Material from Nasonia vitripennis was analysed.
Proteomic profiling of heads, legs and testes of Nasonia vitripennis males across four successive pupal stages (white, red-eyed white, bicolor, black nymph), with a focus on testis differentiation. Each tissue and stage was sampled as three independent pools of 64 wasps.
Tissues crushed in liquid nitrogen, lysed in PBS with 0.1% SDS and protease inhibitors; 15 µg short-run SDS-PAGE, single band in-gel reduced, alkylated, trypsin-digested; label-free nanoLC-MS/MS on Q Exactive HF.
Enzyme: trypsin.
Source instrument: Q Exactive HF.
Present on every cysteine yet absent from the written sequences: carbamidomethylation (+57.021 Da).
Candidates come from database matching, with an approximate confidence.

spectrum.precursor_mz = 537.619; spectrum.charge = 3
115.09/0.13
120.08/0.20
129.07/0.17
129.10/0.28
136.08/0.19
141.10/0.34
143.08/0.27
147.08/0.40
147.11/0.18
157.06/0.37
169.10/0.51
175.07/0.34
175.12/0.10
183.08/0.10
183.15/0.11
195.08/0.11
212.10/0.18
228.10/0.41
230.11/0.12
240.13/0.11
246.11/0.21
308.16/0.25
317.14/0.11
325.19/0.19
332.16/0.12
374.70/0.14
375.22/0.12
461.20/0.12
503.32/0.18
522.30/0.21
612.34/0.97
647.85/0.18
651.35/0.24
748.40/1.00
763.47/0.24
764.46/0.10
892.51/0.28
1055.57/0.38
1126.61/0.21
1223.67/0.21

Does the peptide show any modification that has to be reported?
The answer is no.

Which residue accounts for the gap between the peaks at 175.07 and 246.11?
Delta = 71.04; match: alanine (A) (residue mass 71.04).

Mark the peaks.
147.11 is y1 +K, 375.22 is y3 +VE, 503.32 is y4 +K, 763.47 is y6 +FI, 892.51 is y7 +E, 1055.57 is y8 +Y, 1126.61 is y9 +A, 1223.67 is y10 +P, 612.34 is y10 2+, 647.85 is y11 2+ +A, 175.07 is b2 +SS, 246.11 is b3 +A, 317.14 is b4 +A, 129.10 is y1-H2O, 157.06 is b2-H2O, 228.10 is b3-H2O, 147.08 is a2, 115.09 is int. AA-CO, 141.10 is int. AP-CO, 143.08 is int. AA, 169.10 is int. AP, 212.10 is int. SAA-H2O, 230.11 is int. SAA, 240.13 is int. AAP, 332.16 is int. PAY, 461.20 is int. PAYE, 120.08 is imm. F, 136.08 is imm. Y

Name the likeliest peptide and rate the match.
SSAAAPAYEFIKVEK (confidence 99%)

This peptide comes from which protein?
Probable enoyl-CoA hydratase, mitochondrial (A0A7M7PYG9), residues 29 to 43.

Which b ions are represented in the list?
b2, b3 and b4.